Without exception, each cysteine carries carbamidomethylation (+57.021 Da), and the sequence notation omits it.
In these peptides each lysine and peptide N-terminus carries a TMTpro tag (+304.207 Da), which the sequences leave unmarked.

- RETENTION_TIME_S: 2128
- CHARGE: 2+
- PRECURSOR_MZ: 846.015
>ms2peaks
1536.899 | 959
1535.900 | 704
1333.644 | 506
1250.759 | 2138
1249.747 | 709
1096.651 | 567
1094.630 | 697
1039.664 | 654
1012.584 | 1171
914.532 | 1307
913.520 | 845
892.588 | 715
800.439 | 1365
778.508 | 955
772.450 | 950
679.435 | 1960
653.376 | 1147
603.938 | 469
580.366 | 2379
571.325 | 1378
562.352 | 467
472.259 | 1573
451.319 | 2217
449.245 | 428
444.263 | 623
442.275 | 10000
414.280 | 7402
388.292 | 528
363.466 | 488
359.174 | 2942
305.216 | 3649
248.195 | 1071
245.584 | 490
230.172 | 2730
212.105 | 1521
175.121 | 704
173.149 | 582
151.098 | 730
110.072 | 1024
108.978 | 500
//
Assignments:
  451.319 y1
  580.366 y2
  679.435 y3
  778.508 y4
  1249.747 y8
  442.275 b1
  653.376 b3
  800.439 b4
  913.520 b5
  1012.584 b6
  562.352 y2-H2O
  1094.630 b7-NH3
  414.280 a1
  772.450 a4
  212.105 internal PN
  359.174 internal PNF
  472.259 internal PNFL
  571.325 internal PNFLV
  110.072 Imm-H
  305.216 intact tag
First choice: HPNFLVVEK
How sure: 99%
Alternative assignments: none close
PTMs: only the fixed ones | Formula: C67[13C]14H129N15[15N]4O19 | Monoisotopic mass: 1690.0063 Da | Matched intensity: 72% | Bond coverage: 7 of 8 | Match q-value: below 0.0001 | Protein: V-type proton ATPase subunit F (Atp6v1f, Q9D1K2) | Protein positions: 33-41 | Measured neutral mass: 1690.015 Da

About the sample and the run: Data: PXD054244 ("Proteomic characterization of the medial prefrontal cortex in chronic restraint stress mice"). The sample was taken from Mus musculus. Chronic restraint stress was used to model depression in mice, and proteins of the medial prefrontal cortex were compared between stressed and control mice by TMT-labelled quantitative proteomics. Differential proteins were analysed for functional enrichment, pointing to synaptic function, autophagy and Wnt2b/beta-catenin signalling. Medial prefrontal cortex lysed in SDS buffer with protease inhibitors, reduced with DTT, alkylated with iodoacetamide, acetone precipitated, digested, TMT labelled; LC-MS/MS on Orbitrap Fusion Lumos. Experimental condition: material: medial prefrontal cortex. Enzymatic digestion was performed using trypsin. MS/MS acquired on Orbitrap Fusion Lumos.